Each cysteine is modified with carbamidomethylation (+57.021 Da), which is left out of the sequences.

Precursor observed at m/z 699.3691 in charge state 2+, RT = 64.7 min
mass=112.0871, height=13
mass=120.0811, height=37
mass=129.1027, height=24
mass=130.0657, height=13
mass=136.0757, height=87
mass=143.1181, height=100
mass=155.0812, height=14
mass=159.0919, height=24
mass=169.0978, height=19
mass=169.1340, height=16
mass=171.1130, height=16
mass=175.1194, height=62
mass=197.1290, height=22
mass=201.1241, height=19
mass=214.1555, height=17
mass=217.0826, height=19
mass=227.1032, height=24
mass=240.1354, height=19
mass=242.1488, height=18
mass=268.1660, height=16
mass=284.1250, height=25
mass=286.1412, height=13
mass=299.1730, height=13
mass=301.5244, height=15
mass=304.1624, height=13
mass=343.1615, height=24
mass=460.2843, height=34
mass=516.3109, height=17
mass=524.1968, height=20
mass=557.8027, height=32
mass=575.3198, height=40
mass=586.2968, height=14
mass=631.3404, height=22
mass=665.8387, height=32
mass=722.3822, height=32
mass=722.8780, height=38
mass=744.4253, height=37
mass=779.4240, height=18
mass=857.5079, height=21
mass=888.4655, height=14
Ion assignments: 175.1194 y(1), 304.1624 y(2), 516.3109 y(4), 631.3404 y(5), 744.4253 y(6), 857.5079 y(7), 524.1968 b(5)-NH3, 112.0871 immonium R-NH3
First choice: QEGPELLDLVER
ID confidence: almost certain
Modified residues: none; Elemental formula: C60H100N16O22; Monoisotopic mass: 1396.7198 Da; Share of listed intensity explained: 19%; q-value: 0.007; Measured neutral mass: 1396.724 Da; Residues the ladder does not order: Q1-E5, L9-V10

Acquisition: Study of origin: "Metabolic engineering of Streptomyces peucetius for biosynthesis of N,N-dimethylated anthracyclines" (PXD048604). Species sampled: Streptomyces peucetius subsp. caesius. Protein digestion was performed with trypsin. Fragmentation by HCD; spectra measured on Q Exactive HF.